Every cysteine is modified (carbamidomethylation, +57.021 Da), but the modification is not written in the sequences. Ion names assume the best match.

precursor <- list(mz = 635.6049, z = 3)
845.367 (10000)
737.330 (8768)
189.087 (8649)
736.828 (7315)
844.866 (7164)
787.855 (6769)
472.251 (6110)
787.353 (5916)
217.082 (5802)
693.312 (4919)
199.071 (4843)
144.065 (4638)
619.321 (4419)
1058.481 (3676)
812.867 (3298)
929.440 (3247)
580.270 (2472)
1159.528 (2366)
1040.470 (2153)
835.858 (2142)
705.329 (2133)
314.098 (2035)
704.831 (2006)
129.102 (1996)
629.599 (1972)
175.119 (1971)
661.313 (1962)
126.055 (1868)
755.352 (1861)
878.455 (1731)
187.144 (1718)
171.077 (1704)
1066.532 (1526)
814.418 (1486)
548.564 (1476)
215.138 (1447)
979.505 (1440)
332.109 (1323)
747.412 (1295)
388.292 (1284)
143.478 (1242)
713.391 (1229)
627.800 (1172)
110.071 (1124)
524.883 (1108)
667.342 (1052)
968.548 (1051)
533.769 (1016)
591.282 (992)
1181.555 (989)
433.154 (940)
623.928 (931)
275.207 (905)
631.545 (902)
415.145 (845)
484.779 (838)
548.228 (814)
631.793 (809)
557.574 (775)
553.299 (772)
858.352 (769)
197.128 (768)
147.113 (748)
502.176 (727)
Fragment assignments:
mz,ion
175.119,y1
472.251,y4
619.321,y5
747.412,y6
878.455,y7
979.505,y8
1066.532,y9
533.769,y9++
1181.555,y10
591.282,y10++
693.312,y12++
736.828,y13++
787.353,y14++
844.866,y15++
217.082,b2
332.109,b3
433.154,b4
661.313,y12-CH4SO++
704.831,y13-CH4SO++
755.352,y14-CH4SO++
812.867,y15-CH4SO++
835.858,y15-H2O++
199.071,b2-H2O
314.098,b3-H2O
415.145,b4-H2O
502.176,b5-H2O
189.087,a2
629.599,p-H2O+++
705.329,y13-CH4SO++ 13C
737.330,y13++ 13C
787.855,y14++ 13C
845.367,y15++ 13C
Best hit: DTDTSGM(+15.99)DSTMKFPAER
Probability correct: 99%
Lower-ranked matches: none close
Mods: oxidation on M7; Precursor error: +0.0 ppm; Explained intensity: 70%; Species: Caenorhabditis elegans

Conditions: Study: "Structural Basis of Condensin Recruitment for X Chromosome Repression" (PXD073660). The sample comes from Caenorhabditis elegans. Sample conditions: treatment: BS3 cross-linking; dose: 0.5 mM BS3; extract: in-gel trypsin digest of cross-linked bands. Protein cleavage by trypsin. MS/MS acquired on Orbitrap Ascend.